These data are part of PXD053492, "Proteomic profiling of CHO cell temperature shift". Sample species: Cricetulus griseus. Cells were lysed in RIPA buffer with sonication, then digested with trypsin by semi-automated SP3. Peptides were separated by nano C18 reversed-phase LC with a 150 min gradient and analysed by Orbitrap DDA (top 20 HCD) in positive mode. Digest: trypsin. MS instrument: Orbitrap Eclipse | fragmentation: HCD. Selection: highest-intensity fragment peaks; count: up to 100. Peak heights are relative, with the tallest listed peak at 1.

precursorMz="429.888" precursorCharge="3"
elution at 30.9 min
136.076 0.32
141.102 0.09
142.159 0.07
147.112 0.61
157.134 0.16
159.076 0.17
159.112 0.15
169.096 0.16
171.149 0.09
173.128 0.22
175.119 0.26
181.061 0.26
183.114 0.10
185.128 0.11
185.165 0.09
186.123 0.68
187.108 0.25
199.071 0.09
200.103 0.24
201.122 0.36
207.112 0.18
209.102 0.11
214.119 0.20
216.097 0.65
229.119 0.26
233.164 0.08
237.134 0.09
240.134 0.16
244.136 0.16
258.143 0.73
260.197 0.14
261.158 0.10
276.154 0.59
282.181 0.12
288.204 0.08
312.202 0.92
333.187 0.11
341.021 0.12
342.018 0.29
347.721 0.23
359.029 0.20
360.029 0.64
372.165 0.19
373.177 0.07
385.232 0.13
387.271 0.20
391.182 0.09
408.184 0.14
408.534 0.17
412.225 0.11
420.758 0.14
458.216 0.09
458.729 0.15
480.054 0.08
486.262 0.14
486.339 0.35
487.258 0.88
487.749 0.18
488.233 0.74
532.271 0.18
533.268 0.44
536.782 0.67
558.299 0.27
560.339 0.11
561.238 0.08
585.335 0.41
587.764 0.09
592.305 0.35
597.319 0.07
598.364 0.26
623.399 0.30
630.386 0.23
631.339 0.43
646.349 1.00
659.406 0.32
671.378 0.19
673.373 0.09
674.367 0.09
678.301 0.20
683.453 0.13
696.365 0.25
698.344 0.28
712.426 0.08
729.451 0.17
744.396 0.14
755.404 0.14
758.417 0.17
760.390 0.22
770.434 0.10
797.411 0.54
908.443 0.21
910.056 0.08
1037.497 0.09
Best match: SQVTLRDPDEK (99%)
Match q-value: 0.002; Source protein: NADH-cytochrome b5 reductase (LOC100752211, G3H3L4); Protein positions: 36-46; Protein's organism: Cricetulus griseus; Neutral mass: 1286.642 Da; Order not fixed by the main ion series: S1-Q2, V3-D7
What each peak is:
y1: 147.112
y2: 276.154
y3: 391.182
y4: 488.233
y9 2+: 536.782
b2: 216.097
y2-H2O: 258.143
y10-NH3 2+: 592.305
b2-NH3: 199.071
internal TLRD: 486.262
Probable second peptide in the scan: YAHVVLR (2+), giving y1 175.119, y2 288.204, b3 372.165, y3 387.271, y4 486.339, y5 623.399